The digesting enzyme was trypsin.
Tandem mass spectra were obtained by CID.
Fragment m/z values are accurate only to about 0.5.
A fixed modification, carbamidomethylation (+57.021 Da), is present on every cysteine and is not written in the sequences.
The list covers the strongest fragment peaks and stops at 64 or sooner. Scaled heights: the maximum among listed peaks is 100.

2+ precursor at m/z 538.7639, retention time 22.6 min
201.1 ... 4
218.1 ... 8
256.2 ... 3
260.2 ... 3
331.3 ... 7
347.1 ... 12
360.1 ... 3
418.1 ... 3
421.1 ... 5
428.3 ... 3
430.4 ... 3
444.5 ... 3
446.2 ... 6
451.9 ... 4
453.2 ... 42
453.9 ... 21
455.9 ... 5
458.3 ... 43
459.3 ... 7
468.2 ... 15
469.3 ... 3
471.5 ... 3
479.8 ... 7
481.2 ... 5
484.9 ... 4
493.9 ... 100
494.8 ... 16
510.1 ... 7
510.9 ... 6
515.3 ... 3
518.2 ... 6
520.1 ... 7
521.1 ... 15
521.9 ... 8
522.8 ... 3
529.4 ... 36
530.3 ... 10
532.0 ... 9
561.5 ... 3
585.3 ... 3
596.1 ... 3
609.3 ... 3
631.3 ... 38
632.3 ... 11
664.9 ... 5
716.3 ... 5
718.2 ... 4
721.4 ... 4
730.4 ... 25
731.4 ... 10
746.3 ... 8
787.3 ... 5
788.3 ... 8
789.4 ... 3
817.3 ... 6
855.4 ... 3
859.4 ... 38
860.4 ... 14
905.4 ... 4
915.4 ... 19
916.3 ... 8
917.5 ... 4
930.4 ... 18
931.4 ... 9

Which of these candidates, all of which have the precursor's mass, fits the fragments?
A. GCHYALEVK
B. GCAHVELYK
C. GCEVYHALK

Option C. The counts of b and y ions that match are 6 for A, 6 for B and 15 for C.

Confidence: high
Explained peaks:
218.1 → b2
260.2 → y2
331.3 → y3
347.1 → b3
446.2 → b4
468.2 → y4
469.3 → y4 M+1
529.4 → parent-H2O^2
609.3 → b5
631.3 → y5
632.3 → y5 M+1
718.2 → a6
730.4 → y6
731.4 → y6 M+1
746.3 → b6
817.3 → b7
859.4 → y7
860.4 → y7 M+1
930.4 → b8
931.4 → b8 M+1